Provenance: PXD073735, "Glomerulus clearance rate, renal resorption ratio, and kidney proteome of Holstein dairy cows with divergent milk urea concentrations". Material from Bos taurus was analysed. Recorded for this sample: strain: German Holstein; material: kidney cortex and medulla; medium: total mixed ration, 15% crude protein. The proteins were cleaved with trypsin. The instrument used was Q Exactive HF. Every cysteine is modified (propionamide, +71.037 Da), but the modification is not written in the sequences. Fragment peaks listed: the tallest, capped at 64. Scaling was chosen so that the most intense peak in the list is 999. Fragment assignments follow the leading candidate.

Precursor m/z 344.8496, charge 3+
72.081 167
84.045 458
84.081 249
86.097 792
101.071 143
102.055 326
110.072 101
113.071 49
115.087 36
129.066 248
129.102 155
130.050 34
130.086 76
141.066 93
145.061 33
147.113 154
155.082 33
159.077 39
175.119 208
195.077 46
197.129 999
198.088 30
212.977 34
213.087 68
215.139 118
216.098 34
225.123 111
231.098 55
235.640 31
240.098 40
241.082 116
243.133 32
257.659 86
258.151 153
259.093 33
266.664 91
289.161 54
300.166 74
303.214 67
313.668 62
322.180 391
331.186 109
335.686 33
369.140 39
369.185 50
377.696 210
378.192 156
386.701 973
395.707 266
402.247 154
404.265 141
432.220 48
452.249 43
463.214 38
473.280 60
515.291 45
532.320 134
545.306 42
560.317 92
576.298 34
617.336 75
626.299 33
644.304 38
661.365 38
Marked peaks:
immonium E-H2O: 84.05
immonium K-NH3: 84.08
immonium L/I: 86.10
immonium Q: 101.07
a1: 102.06
y1-H2O: 129.10
y1-NH3: 130.09
y1: 147.11
a2: 215.14
b2-H2O: 225.12
int. EE-CO: 231.10
int. EE-H2O: 241.08
b2: 243.13
y4-H2O++: 257.66
y4-NH3++: 258.15
int. EE: 259.09
y4++: 266.66
y2: 303.21
y5-H2O++: 322.18
y5++: 331.19
y6-H2O++: 386.70
y6++: 395.71
y3: 404.27
y7++: 452.25
y4-NH3: 515.29
y4: 532.32
y5: 661.37
Putative peptide: ELEEQTRK
Est. probability: 0.99
Chemical formula: C42H73N13O17
Calculated monoisotopic mass: 1031.5247 Da
Error: +2.2 ppm
Matched intensity: 60%
Backbone bonds with an ion: 7 of 7
Source protein: Radixin (RDX, Q32LP2)
Residues: 364-371
Observed mass: 1031.527 Da
Residues whose order the peaks leave open: none